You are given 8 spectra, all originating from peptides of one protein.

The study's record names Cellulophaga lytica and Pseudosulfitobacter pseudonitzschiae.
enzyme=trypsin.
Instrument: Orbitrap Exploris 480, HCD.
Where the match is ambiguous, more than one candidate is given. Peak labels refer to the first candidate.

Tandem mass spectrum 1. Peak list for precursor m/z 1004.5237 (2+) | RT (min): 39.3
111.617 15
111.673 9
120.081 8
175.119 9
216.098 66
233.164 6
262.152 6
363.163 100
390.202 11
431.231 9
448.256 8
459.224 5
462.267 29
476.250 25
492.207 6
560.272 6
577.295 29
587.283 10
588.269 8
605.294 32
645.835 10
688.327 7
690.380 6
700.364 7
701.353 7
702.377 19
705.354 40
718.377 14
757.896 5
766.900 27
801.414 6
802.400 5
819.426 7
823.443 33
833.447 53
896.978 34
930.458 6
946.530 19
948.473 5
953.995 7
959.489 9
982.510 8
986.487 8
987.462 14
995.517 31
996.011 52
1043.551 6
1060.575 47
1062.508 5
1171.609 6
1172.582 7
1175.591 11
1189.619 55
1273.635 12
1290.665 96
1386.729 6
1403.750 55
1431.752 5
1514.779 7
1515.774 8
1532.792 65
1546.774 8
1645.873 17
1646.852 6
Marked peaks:
y1 +R 175.12
y2 +S 262.15
y4 +VT 462.27
y5 +D 577.30
y6 +Q 705.35
y7 +K 833.45
y8 +I 946.53
y9 +N 1060.58
y10 +E 1189.62
y11 +T 1290.67
y11^2 645.84
y12 +L 1403.75
y12^2 702.38
y13 +E 1532.79
y13^2 766.90
y14^2 +I 823.44
y15^2 +F 896.98
y16^2 +N 954.00
b2 +TN 216.10
b3 +F 363.16
b4 +I 476.25
b5 +E 605.29
b6 +L 718.38
b7 +T 819.43
b8 +E 948.47
b9 +N 1062.51
b10 +I 1175.59
b12 +KQ 1431.75
b13 +D 1546.77
y5-NH3 560.27
y6-NH3 688.33
y9-NH3 1043.55
y10-H2O 1171.61
y10-NH3 1172.58
y11-NH3 1273.64
y12-NH3 1386.73
y13-H2O 1514.78
y13-NH3 1515.77
y13-H2O^2 757.90
b4-NH3 459.22
b5-H2O 587.28
b5-NH3 588.27
b6-H2O 700.36
b6-NH3 701.35
b7-H2O 801.41
b7-NH3 802.40
b8-H2O 930.46
a4 448.26
a6 690.38
parent-H2O^2 995.52
parent-NH3^2 996.01
FIE internal 390.20
immonium F 120.08
Putative peptide: TNFIELTENIKQDVTSR - 0.99

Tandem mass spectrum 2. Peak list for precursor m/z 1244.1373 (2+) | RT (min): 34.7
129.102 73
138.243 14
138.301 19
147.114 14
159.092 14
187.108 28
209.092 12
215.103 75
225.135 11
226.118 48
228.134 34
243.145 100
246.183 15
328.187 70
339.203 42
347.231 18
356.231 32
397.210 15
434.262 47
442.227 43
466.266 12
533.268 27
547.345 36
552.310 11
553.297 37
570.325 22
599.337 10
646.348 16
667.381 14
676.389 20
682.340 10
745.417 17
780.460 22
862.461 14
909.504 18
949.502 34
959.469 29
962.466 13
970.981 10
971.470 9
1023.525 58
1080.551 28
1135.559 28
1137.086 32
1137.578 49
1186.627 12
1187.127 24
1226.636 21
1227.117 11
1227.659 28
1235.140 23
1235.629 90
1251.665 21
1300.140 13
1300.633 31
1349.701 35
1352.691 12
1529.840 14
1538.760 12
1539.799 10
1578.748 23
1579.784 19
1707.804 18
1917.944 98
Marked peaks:
y1 +K 147.11
y2 +V 246.18
y3 +T 347.23
y4 +S 434.26
y5 +L 547.35
y6 +E 676.39
y7 +W 862.46
y8 +S 949.50
y10 +GE 1135.56
y12 +IT 1349.70
y14 +ND 1578.75
y15 +E 1707.80
y17 +PI 1917.94
y17^2 959.47
y18^2 +K 1023.53
y19^2 +N 1080.55
y20^2 +L 1137.09
y21^2 +V 1186.63
b2 +DV 215.10
b3 +L 328.19
b4 +N 442.23
b5 +K 570.33
b6 +P 667.38
b7 +I 780.46
b8 +E 909.50
b11 +NDI 1251.67
b12 +T 1352.69
b14 +GE 1538.76
b17^2 +SWE 970.98
y1-H2O 129.10
b5-H2O 552.31
b5-NH3 553.30
b17-NH3^2 962.47
a2 187.11
parent-H2O^2 1235.14
parent-NH3^2 1235.63
LN internal 228.13
NK internal 243.15
LNK internal 356.23
PIENDI internal 682.34
immonium W 159.09
y21^2+i 1187.13
Putative peptide: DVLNKPIENDITGESWELSTVK - 0.99

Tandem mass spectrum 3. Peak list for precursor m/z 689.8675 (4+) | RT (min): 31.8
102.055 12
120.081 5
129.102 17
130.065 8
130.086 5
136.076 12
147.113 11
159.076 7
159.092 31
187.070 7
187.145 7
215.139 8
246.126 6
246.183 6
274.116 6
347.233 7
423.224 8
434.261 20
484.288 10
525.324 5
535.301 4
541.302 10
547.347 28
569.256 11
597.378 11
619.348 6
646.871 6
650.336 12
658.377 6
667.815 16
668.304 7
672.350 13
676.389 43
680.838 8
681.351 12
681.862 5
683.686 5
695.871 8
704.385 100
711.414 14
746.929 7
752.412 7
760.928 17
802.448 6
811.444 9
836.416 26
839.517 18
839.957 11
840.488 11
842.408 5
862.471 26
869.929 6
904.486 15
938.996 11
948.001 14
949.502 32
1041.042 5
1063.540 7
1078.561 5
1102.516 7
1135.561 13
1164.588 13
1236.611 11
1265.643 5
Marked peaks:
y1 +K 147.11
y2 +V 246.18
y3 +T 347.23
y4 +S 434.26
y5 +L 547.35
y6 +E 676.39
y7 +W 862.47
y8 +S 949.50
y9 +E 1078.56
y10 +G 1135.56
y11 +T 1236.61
b4 484.29
b5 +L 597.38
b6 +N 711.41
b7 +K 839.52
b9^2 +PI 525.32
b11^2 +EN 646.87
b12^2 +D 704.39
b13^2 +I 760.93
b14^2 +T 811.44
b14^3 541.30
b15^2 +G 839.96
b16^2 +E 904.49
b17^2 +S 948.00
b18^2 +W 1041.04
y1-H2O 129.10
y1-NH3 130.09
y6-H2O 658.38
y7-NH3^2 423.22
b12-NH3^2 695.87
b13-NH3^2 752.41
b14-H2O^2 802.45
b17-H2O^2 939.00
TG internal 159.08
IT-CO internal 187.15
IT internal 215.14
PIEND internal 569.26
immonium E 102.06
immonium W 159.09
Putative peptide: LRDVLNKPIENDITGESWELSTVK - 0.99

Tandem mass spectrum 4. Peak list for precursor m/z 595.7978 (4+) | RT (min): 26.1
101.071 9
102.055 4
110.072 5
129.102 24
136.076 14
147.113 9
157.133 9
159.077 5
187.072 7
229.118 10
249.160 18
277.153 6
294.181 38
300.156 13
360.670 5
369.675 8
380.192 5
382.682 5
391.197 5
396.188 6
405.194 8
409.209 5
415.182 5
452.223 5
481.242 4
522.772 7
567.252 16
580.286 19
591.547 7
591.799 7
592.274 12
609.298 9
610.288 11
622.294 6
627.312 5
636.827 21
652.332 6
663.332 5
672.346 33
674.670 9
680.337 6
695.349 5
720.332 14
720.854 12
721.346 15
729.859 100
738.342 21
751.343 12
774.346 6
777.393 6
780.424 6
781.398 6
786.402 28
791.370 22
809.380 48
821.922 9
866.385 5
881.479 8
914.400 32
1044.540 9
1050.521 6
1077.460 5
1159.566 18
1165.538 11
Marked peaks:
y1 +K 147.11
y2 +F 294.18
y3 +D 409.21
y5 +KD 652.33
y6 +K 780.42
y7 +T 881.48
y8 +Y 1044.54
y8^2 522.77
y9 +D 1159.57
y9^2 580.29
y10^2 +I 636.83
y11^2 +A 672.35
y12^2 +D 729.86
y13^2 +L 786.40
y14^2 +A 821.92
b3 +ELH 380.19
b4 +T 481.24
b5 +E 610.29
b6 +Q 738.34
b6^2 369.68
b7 +A 809.38
b7^2 405.19
y1-H2O 129.10
y2-NH3 277.15
y3-H2O 391.20
y12-H2O^2 720.85
y12-NH3^2 721.35
y13-H2O^2 777.39
b5-H2O 592.27
b6-H2O 720.33
b6-H2O^2 360.67
b7-H2O 791.37
b7-H2O^2 396.19
a1 102.06
parent-NH3^4 591.55
DA-CO internal 159.08
DA internal 187.07
LD internal 229.12
ALD internal 300.16
DAID internal 415.18
immonium Q 101.07
immonium H 110.07
immonium Y 136.08
parent-NH3^4+i 591.80
Putative peptide: ELHTEQALDAIDYTKKDDFK - 0.99

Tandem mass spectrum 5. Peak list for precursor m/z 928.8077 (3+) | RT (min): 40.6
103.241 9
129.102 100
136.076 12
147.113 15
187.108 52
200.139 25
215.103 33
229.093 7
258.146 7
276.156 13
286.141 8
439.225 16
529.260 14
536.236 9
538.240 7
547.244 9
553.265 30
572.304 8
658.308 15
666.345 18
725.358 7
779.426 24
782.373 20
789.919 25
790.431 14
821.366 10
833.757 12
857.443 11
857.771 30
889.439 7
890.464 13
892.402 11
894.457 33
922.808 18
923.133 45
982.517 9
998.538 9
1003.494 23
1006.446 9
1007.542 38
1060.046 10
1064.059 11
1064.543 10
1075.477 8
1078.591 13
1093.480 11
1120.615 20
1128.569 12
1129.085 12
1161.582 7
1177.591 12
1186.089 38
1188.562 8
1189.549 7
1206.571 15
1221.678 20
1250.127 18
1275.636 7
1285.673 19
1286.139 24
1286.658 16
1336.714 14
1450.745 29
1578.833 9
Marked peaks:
y1 +K 147.11
y2 +E 276.16
y3 +Y 439.23
y4 +N 553.27
y5 +L 666.35
y6 +L 779.43
y7 +D 894.46
y8 +L 1007.54
y9 +L 1120.62
y10 +T 1221.68
y11 +D 1336.71
y12 +N 1450.75
y13 +K 1578.83
y13^2 789.92
y17^2 982.52
y18^2 +Y 1064.06
y19^2 +E 1128.57
y20^2 +D 1186.09
y21^2 +K 1250.13
y21^3 833.76
y22^2 +A 1285.67
y22^3 857.44
y23^3 +V 890.46
b2 +DV 215.10
b3 +A 286.14
b5 +KD 529.26
b6 +E 658.31
b7 +Y 821.37
b8 +A 892.40
b9 +N 1006.45
b10 +S 1093.48
b10^2 547.24
b11 +I 1206.57
b14^2 +KND 782.37
b16^2 +TL 889.44
b18^2 +LD 1003.49
b19^2 +L 1060.05
y1-H2O 129.10
y4-NH3 536.24
y20-NH3^2 1177.59
b10-H2O 1075.48
b10-H2O^2 538.24
b11-H2O 1188.56
b11-NH3 1189.55
a2 187.11
a3 258.15
parent-H2O^3 922.81
parent-NH3^3 923.13
AK internal 200.14
immonium Y 136.08
y22^3+i 857.77
Putative peptide: DVAKDEYANSIKNDTLLDLLNYEK - 0.99

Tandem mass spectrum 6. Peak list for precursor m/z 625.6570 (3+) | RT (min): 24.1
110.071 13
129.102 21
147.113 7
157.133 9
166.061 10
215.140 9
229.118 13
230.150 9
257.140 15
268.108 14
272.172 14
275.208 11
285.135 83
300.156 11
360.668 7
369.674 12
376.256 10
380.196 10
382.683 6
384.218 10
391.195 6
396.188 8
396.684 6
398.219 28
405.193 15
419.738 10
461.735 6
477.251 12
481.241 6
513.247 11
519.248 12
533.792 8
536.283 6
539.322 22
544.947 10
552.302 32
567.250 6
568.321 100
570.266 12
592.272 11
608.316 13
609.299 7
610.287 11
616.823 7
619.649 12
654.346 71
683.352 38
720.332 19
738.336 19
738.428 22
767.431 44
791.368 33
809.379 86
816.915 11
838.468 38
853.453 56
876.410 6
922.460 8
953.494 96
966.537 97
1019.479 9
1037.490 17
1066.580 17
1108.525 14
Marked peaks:
y1 +K 147.11
y2 +K 275.21
y3 +T 376.26
y4 +Y 539.32
y5 +D 654.35
y6 +I 767.43
y6^2 384.22
y7 +A 838.47
y7^2 419.74
y8 +D 953.49
y8^2 477.25
y9 +L 1066.58
y9^2 533.79
y14^2 816.92
y14^3 544.95
b3 +ELH 380.20
b4 +T 481.24
b5 +E 610.29
b6 +Q 738.34
b6^2 369.67
b7 +A 809.38
b7^2 405.19
b8 +L 922.46
b8^2 461.74
b9 +D 1037.49
b9^2 519.25
b10 +A 1108.53
y1-H2O 129.10
b5-H2O 592.27
b6-H2O 720.33
b6-H2O^2 360.67
b7-H2O 791.37
b7-H2O^2 396.19
b7-NH3^2 396.68
b9-H2O 1019.48
a2 215.14
parent-H2O^3 619.65
LD internal 229.12
TK internal 230.15
ALD internal 300.16
immonium H 110.07
Putative peptide: ELHTEQALDAIDYTKK - 0.99
Probably co-isolated: FHLDGIPPAQR, 2+, precursor 625.84. Ions: b2 285.14, b3 398.22, b4 513.25, y5 568.32, b5 570.27, b6 683.35, y7 738.43, y8 853.45, y9 966.54

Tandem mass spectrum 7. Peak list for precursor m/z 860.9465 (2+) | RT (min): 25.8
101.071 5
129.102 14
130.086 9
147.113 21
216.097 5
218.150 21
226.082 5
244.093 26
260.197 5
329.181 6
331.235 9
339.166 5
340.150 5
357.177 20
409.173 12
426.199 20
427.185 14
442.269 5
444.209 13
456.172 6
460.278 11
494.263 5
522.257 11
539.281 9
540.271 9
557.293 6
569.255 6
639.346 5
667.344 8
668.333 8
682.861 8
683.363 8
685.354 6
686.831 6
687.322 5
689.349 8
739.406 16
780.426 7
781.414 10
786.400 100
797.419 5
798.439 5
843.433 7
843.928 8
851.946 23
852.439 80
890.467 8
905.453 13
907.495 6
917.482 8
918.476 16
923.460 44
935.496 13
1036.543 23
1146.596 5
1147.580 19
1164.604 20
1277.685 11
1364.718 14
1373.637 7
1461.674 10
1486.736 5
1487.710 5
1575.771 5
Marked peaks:
y1 +K 147.11
y2 +A 218.15
y3 +L 331.24
y4 +E 460.28
y6 +ND 689.35
y7 +P 786.40
y8 +H 923.46
y9 +L 1036.54
y10 +Q 1164.60
y11 +I 1277.69
y11^2 639.35
y12 +S 1364.72
y12^2 682.86
y13^2 +L 739.41
b2 +QD 244.09
b3 +L 357.18
b4 +S 444.21
b5 +I 557.29
b6 +Q 685.35
b7 +L 798.44
b8 +H 935.50
b10 +PN 1146.60
y1-H2O 129.10
y1-NH3 130.09
y4-H2O 442.27
y8-H2O 905.45
y10-NH3 1147.58
b2-H2O 226.08
b3-H2O 339.17
b3-NH3 340.15
b4-H2O 426.20
b4-NH3 427.19
b5-H2O 539.28
b5-NH3 540.27
b6-H2O 667.34
b6-NH3 668.33
b7-H2O 780.43
b7-NH3 781.41
b8-H2O 917.48
b8-NH3 918.48
b12-NH3 1373.64
b12-H2O^2 686.83
b12-NH3^2 687.32
a1 101.07
a2 216.10
a3 329.18
a8 907.50
parent-H2O^2 851.95
parent-NH3^2 852.44
PNDE internal 456.17
PNDEL internal 569.26
y12^2+i 683.36
Putative peptide: QDLSIQLHPNDELAK - 0.99

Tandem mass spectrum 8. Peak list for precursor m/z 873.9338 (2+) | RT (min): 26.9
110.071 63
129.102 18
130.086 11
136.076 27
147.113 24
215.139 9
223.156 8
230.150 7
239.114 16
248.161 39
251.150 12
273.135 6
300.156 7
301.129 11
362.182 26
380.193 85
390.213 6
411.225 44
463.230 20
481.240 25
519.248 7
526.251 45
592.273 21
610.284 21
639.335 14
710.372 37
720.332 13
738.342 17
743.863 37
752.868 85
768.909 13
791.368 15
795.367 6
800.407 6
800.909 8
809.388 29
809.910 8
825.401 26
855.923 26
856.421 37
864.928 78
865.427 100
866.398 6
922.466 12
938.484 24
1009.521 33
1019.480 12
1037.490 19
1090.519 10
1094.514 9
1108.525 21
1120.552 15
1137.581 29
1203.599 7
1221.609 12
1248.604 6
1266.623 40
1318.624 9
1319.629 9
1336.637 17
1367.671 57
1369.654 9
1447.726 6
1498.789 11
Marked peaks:
y1 +K 147.11
y2 +T 248.16
y3 +Y 411.23
y4 +D 526.25
y5 +I 639.34
y6 +A 710.37
y7 +D 825.40
y8 +L 938.48
y9 +A 1009.52
y10 +Q 1137.58
y11 +E 1266.62
y12 +T 1367.67
y13^2 +H 752.87
b3 +ELH 380.19
b4 +T 481.24
b5 +E 610.28
b6 +Q 738.34
b8 +AL 922.47
b9 +D 1037.49
b9^2 519.25
b10 +A 1108.53
b11 +I 1221.61
b12 +D 1336.64
y1-H2O 129.10
y1-NH3 130.09
y2-H2O 230.15
y10-NH3 1120.55
y11-H2O 1248.60
y13-H2O^2 743.86
y14-H2O^2 800.41
b3-H2O 362.18
b4-H2O 463.23
b5-H2O 592.27
b6-H2O 720.33
b7-H2O 791.37
b9-H2O 1019.48
b10-H2O 1090.52
b11-H2O 1203.60
b12-H2O 1318.62
a2 215.14
parent-H2O^2 864.93
LH-CO internal 223.16
HT internal 239.11
LH internal 251.15
ALD internal 300.16
immonium H 110.07
immonium Y 136.08
y14-H2O^2+i 800.91
parent-H2O^2+i 865.43
b12-H2O+i 1319.63
Putative peptide: ELHTEQALDAIDYTK - 0.99

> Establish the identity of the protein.
Phosphohexomutase (Celly_0511, F0RA17, Cellulophaga lytica).

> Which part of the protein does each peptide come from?
LRDVLNKPIENDITGESWELSTVK (20-43), DVLNKPIENDITGESWELSTVK (22-43), QDLSIQLHPNDELAK (94-108), DVAKDEYANSIKNDTLLDLLNYEK (138-161), ELHTEQALDAIDYTK (211-225), ELHTEQALDAIDYTKK (211-226), ELHTEQALDAIDYTKKDDFK (211-230), TNFIELTENIKQDVTSR (251-267).

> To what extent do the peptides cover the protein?
100 of 320 residues; coverage 31%.